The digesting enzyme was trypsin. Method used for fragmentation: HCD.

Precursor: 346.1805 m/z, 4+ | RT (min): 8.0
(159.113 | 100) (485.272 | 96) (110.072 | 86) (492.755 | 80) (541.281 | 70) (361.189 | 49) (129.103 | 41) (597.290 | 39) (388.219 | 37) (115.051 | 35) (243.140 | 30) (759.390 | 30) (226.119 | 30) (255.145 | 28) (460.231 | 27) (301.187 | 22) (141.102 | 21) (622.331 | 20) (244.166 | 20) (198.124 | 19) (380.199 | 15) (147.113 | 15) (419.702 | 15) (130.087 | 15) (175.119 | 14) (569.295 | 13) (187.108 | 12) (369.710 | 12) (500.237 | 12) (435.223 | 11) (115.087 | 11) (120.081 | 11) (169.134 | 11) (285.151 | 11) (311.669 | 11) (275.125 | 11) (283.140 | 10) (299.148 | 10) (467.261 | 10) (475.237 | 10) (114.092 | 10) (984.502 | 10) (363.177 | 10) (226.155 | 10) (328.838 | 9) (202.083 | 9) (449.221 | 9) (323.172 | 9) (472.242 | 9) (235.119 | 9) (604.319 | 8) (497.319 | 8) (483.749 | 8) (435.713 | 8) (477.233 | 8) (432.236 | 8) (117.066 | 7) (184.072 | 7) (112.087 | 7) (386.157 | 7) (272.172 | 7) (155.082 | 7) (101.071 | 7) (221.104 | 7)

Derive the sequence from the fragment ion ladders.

Precursor: m/z 346.1805; charge: 4+; neutral mass: 1380.693 Da.

y series | from C-terminus | start H2O + H+ (19.018):
y1 147.113: +128.095 = K
y2 244.166: +97.053 = P
y3 301.187: +57.021 = G
y4 388.219: +87.032 = S
y5 485.272: +97.053 = P
y6 622.331: +137.059 = H
y7 759.390: +137.059 = H
y9 984.502: +225.112 = tentatively P + Q, order unknown
Remaining mass between the last y ion and MH+: 397.20 = an unresolved gap

b series | from N-terminus | start H+ (1.007):
b 115.051: +114.044 = possibly N, or G + G
b 202.083: +87.032 = S

Joining the ladders at b 202.083 and y 984.502: 196.12 = tentatively P + V, order unknown

Reading, N- to C-terminus: [gap 114.044]S[gap 196.12][gap 225.112]HHPSGPK (unresolved stretches are given as masses).

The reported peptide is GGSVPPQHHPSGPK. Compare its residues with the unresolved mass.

GG weighs 114.043, for the gap of 114.044.
VP weighs 196.121, for the gap of 196.12.
PQ weighs 225.111, for the gap of 225.112.
Its calculated mass is 1380.690 Da, and the precursor gives 1380.693.

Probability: 99%
Ions assigned:
internal SV-CO: 159.113
y5: 485.272
imm(H): 110.072
y9++: 492.755
y10++: 541.281
y10+++: 361.189
y1-H2O: 129.103
internal PPQHH: 597.290
y4: 388.219
b2: 115.051
y5++: 243.140
y7: 759.390
internal PQ: 226.119
internal PPQH: 460.231
y3: 301.187
y6: 622.331
y2: 244.166
internal PQ-CO: 198.124
y7++: 380.199
y1: 147.113
y1-NH3: 130.087
internal SV: 187.108
internal PQHH: 500.237
y8-H2O++: 435.223
y6++: 311.669
internal HH: 275.125
b4-H2O: 283.140
y5-H2O: 467.261
y9: 984.502
internal PQH: 363.177
y2-H2O: 226.155
y9+++: 328.838
b3: 202.083
b9++: 449.221
internal PPQ: 323.172
internal HP: 235.119
y6-H2O: 604.319
y9-H2O++: 483.749
y8-NH3++: 435.713
b3-H2O: 184.072
internal GP: 155.082
imm(Q): 101.071